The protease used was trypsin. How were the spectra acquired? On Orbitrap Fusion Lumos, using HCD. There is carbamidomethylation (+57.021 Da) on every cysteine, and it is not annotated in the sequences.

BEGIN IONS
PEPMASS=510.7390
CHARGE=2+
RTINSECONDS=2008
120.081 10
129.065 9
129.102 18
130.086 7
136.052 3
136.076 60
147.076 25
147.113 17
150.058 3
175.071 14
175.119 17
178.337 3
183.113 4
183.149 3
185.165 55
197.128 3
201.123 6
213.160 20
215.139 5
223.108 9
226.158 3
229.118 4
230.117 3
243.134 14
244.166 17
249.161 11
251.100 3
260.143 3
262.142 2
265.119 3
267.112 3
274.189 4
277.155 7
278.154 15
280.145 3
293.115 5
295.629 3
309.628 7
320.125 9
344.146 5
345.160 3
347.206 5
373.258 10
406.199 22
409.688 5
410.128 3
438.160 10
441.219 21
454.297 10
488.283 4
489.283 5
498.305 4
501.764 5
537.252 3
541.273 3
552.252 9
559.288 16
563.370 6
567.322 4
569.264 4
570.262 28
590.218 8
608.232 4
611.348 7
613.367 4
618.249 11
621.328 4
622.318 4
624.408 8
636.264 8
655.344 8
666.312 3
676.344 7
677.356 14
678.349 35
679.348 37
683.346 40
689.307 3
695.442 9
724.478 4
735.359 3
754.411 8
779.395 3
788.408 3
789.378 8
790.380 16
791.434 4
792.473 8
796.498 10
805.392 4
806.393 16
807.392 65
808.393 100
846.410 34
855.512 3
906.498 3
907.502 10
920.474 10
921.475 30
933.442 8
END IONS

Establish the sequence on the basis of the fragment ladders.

The precursor at m/z 510.7390, charge 2+, has a neutral mass of 1019.463 Da.

y-ion series, C-terminus onward, starting at 19.018 (water plus a proton):
y1 147.113: +128.095 = K
y2 278.154: +131.041 = M
y3 441.219: +163.065 = Y
y4 570.262: +129.043 = E
y5 683.346: +113.084 = L/I
y6 846.410: +163.064 = Y
y7 933.442: +87.032 = S
What remains between the final y ion and the whole peptide (MH+)? 87.03 = S

The matching sequence is SSYLEYMK, which has a calculated mass of 1019.463 Da. Caveat: nothing in these steps tells L from I.

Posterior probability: 99%
Annotated peaks: y1-H2O = 129.10 | y1-NH3 = 130.09 | imm Y = 136.08 | a2 = 147.08 | y1 = 147.11 | b2 = 175.07 | y2-H2O = 260.14 | y2 = 278.15 | b3-H2O = 320.13 | internal YLE = 406.20 | y3 = 441.22 | y4-H2O = 552.25 | internal YLEY = 569.26 | y4 = 570.26 | y5 = 683.35 | y6 = 846.41 | y7 = 933.44